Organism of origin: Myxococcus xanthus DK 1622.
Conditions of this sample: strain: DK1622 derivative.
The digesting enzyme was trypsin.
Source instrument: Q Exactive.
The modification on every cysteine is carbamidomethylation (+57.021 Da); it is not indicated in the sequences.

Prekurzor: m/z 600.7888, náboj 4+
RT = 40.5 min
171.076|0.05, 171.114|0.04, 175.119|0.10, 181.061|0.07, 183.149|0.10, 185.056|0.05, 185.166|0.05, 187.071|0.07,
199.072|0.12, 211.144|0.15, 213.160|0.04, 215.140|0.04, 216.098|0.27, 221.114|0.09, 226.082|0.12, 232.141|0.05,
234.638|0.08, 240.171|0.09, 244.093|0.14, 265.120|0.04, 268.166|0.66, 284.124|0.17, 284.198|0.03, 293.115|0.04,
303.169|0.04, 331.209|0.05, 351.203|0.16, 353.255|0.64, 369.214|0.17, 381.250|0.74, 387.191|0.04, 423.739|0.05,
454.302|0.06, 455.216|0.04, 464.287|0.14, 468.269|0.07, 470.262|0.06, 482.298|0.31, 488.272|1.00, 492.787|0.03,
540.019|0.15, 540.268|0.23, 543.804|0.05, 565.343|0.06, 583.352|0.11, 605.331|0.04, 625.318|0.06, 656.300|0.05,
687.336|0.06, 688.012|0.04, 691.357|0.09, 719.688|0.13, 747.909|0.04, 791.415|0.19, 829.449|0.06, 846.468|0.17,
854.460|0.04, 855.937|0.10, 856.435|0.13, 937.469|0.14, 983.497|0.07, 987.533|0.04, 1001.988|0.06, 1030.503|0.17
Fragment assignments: [(175.119, "y1 +R"), (232.141, "y2 +G"), (331.209, "y3 +V"), (468.269, "y4 +H"), (234.638, "y4++"), (605.331, "y5 +H"), (303.169, "y5++"), (846.468, "y7 +LQ"), (423.739, "y7++"), (691.357, "y11++"), (747.909, "y12++ +I"), (791.415, "y13++ +S"), (855.937, "y14++ +E"), (937.469, "y15++ +Y"), (625.318, "y15+++"), (1001.988, "y16++ +E"), (1030.503, "y17++ +G"), (687.336, "y17+++"), (719.688, "y18+++ +P"), (540.019, "y18++++"), (244.093, "b2 +NE"), (829.449, "y7-NH3"), (226.082, "b2-H2O"), (216.098, "a2"), (284.124, "int. EPG"), (540.268, "y18++++ isotope"), (856.435, "y14++ isotope")]
Interpretation: NEPGEYESITYRDLQHHVGR
Confidence: near certain, 99%
PTMs: none
Chemical formula: C103H154N32O35
Monoisotopic mass: 2399.1254 Da
Mass error: +0.3 ppm
Matched intensity: 35%
Source protein: Acetyl-coenzyme A synthetase (acsA, Q1D030)
Observed mass: 2399.126 Da
Order not shown by the fragments: N1-E2, T10-D13, L14-Q15